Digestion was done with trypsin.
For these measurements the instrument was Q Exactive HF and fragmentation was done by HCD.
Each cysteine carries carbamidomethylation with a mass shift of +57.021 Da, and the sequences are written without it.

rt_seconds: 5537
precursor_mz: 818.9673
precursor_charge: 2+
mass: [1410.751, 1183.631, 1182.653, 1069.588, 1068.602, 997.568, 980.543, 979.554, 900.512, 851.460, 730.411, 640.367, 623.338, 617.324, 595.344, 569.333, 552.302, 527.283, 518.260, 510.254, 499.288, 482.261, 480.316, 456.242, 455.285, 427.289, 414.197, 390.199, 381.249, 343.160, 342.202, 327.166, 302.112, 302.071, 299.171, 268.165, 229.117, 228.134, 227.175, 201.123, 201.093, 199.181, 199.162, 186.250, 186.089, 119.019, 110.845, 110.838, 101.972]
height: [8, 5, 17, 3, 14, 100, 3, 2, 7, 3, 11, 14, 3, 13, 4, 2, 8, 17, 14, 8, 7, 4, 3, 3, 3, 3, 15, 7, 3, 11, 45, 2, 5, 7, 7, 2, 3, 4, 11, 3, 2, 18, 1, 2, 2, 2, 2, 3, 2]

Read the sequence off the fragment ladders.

The 2+ precursor ion, m/z 818.9673, has neutral mass 1635.920 Da.

y fragments, read from the C-terminus, starting with one water and one proton (19.018):
y ion 390.199: +371.181 = a gap, not read here
y ion 518.260: +128.061 = Q
y ion 617.324: +99.064 = V
y ion 730.411: +113.087 = L/I
y ion 900.512: +170.101 = a mass that would fit A + V, or G + L/I
y ion 997.568: +97.056 = P
y ion 1068.602: +71.034 = A
y ion 1182.653: +114.051 = N
y ion 1410.751: +228.098 = a mass that would fit D + L/I, or E + V, or M + P, or N + N
End of the y ladder to MH+: 226.18 = perhaps L/I + L/I

b ladder, starting at 1.007 for a proton, read from the N-terminus:
b2 227.175: +226.168 = perhaps L/I + L/I
b3 342.202: +115.027 = D
b4 455.285: +113.083 = L/I
b5 569.333: +114.048 = N
b6 640.367: +71.034 = A

That gives (226.168 Da)DLNAP(170.101 Da)LVQ(371.181 Da); these steps do not settle the rest. Leu and Ile weigh the same, so both are written L.

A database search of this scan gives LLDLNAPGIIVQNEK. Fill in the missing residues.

226.168 = LL (calculated 226.168)
170.101 = GI (calculated 170.106)
371.181 = NEK (calculated 371.180)
The peptide's calculated mass is 1635.920 Da.

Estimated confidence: secure
Annotation:
- int NA, 186.089
- a2, 199.181
- int LD-28, 201.123
- b2, 227.175
- int LN, 228.134
- int LD, 229.117
- int PGI, 268.165
- int LNA, 299.171
- b3, 342.202
- int DLN, 343.160
- int PGII, 381.249
- y3, 390.199
- int DLNA, 414.197
- a4, 427.289
- b4, 455.285
- int LDLN, 456.242
- int PGIIV, 480.316
- y9^2+, 499.288
- y4, 518.260
- b5-17, 552.302
- b5, 569.333
- y5, 617.324
- b6-17, 623.338
- b6, 640.367
- y6, 730.411
- y8, 900.512
- y9-18, 979.554
- y9-17, 980.543
- y9, 997.568
- y10, 1068.602
- y11, 1182.653
- y13, 1410.751